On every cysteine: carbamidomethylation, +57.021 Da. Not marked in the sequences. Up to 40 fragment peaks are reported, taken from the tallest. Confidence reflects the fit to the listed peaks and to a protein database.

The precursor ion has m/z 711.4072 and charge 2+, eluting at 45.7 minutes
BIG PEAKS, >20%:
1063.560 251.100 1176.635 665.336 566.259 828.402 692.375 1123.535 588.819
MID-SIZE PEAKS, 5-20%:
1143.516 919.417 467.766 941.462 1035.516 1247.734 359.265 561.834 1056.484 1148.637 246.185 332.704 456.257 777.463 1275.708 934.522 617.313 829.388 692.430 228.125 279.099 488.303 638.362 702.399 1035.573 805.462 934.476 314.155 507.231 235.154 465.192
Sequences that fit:
1) LADRVHLEELVK (confidence 99%)
Modified residues: none
Share of listed intensity explained: 47%
Bond coverage: 8 of 11
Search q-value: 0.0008
Order taken from the database: L1-D3, V5-H6
Ion assignments:
* 246.185 = y2
* 359.265 = y3
* 488.303 = y4
* 561.834 = y9(2+)
* 456.257 = b4
* 692.375 = b6
* 805.462 = b7
* 934.522 = b8
* 467.766 = b8(2+)
* 1063.560 = b9
* 1176.635 = b10
* 588.819 = b10(2+)
* 1275.708 = b11
* 638.362 = b11(2+)
* 1148.637 = a10
* 702.399 = prec-H2O(2+)

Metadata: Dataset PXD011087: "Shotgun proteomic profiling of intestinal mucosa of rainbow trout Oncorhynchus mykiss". Source organism: Oncorhynchus mykiss. Recorded for this sample: material: posterior intestinal mucosa; treatment: Yersinia ruckeri biotype 1 (CSF007-82) bath exposure; time: 3 days post exposure; extract: FASP tryptic digest. Enzyme used for proteolysis: trypsin. Analysis was carried out on TripleTOF 5600.